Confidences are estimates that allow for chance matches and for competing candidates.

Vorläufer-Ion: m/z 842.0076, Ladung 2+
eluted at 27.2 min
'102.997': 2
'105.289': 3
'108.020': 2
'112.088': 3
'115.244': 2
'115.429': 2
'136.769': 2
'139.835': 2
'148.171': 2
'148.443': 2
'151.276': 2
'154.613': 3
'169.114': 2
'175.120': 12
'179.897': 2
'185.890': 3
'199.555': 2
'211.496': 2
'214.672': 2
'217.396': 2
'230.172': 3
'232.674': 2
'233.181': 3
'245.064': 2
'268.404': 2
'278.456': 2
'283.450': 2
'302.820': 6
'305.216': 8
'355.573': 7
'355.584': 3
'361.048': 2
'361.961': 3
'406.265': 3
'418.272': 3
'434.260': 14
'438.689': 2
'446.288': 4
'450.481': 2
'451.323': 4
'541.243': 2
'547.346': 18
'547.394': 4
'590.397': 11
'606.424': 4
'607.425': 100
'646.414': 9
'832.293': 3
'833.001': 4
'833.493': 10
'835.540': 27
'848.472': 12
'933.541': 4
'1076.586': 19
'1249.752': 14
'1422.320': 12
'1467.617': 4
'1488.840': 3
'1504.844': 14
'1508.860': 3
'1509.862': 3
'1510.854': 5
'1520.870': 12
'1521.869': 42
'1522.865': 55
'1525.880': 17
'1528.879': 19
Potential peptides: {"[TMTpro]-ELVSDLDK[TMTpro]R": "95%"}
PTMs: a TMTpro tag on the N-terminus and a TMTpro tag on K8
Chemical formula: C61[13C]14H129N15[15N]4O23
Error: +8.7 ppm
Matched intensity: 48%
Cleavages seen: 6 of 8
Protein: Serine protease inhibitor A3N (Serpina3n, Q91WP6)
Location: 192-200
Species: Mus musculus
Peaks accounted for: 112.088 is imm. R-NH3; 175.120 is y1; 305.216 is whole tag; 406.265 is a1; 418.272 is y4^2; 434.260 is b1; 547.346 is b2; 590.397 is y2-NH3; 607.425 is y2; 646.414 is b3; 833.001 is p-H2O^2; 833.493 is p-NH3^2; 835.540 is y4; 848.472 is b5; 933.541 is y5-NH3; 1076.586 is b7; 1249.752 is y8

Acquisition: Taxon: Mus musculus. Sample details: run type: fraction series; material: white adipose tissue; fraction: basic pH reverse phase fraction 26. The proteins were cleaved with trypsin. The fragmentation method was HCD, and the measurements were made on Q Exactive HF.